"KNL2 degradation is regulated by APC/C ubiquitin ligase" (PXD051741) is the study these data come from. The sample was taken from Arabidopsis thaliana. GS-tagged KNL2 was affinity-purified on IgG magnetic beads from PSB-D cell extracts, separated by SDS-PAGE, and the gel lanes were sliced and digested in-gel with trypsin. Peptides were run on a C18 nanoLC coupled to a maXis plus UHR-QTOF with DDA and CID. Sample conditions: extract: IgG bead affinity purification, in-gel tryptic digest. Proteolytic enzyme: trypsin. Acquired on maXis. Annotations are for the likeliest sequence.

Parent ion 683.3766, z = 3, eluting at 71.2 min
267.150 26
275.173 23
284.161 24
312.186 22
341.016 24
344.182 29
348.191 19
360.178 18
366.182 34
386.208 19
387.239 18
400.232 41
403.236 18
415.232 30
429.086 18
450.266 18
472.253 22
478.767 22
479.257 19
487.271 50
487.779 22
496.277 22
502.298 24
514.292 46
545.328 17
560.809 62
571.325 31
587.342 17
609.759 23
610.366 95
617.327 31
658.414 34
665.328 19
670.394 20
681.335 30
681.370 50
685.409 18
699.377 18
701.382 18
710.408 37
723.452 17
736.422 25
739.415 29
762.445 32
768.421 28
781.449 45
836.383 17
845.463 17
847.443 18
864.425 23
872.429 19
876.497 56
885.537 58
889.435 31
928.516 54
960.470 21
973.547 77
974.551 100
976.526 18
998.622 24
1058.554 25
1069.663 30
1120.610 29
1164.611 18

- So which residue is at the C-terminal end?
  K (lysine).

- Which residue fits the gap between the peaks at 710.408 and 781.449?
  Observed 71.041, residue mass 71.037, matched to alanine (A).

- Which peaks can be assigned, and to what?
  m/z 275.173: y2
m/z 403.236: y3
m/z 502.298: y4
m/z 762.445: y6
m/z 876.497: y7
m/z 973.547: y8
m/z 487.271: y8++
m/z 1120.610: y9
m/z 560.809: y9++
m/z 344.182: b3
m/z 514.292: b5
m/z 710.408: b7
m/z 781.449: b8
m/z 928.516: b9
m/z 386.208: y3-NH3
m/z 478.767: y8-NH3++
m/z 496.277: b5-H2O
m/z 415.232: internal PVAF
m/z 472.253: internal PNFL
m/z 571.325: internal PNFLV

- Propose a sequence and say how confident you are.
  ITEVAPVAFFPNFLVQQK
Match probability: 99%
Other candidates: none close
Probable co-eluting peptide: FFALQVLEGVIK, 2+, precursor 682.40. Ions: b3 366.182, y5 545.328, y6 658.414, y8 885.537, y9 998.622, y10 1069.663